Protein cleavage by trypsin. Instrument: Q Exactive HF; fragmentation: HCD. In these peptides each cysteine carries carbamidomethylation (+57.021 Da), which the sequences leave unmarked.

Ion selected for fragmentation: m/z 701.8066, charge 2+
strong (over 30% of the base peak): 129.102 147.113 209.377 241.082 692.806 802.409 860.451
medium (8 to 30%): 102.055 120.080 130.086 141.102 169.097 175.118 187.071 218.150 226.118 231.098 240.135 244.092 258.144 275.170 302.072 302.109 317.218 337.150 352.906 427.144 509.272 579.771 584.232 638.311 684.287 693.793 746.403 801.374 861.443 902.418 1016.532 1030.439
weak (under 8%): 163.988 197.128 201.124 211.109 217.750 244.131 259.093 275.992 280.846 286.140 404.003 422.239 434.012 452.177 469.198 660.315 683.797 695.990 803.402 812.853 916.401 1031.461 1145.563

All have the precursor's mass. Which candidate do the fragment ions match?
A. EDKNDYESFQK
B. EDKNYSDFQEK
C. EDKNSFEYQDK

Best fit: A

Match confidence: 99%
What each peak is: y1-18 = 129.102; precursor-18^2 = 692.806; y1 = 147.113; y2-17 = 258.144; y1-17 = 130.086; y8 = 1030.439; y6 = 801.374; y4 = 509.272; y5 = 638.311; y2 = 275.170; a1 = 102.055; Imm-F = 120.080; y9^2 = 579.771; b5-18 = 584.232; y7 = 916.401; b4-18 = 469.198; y3 = 422.239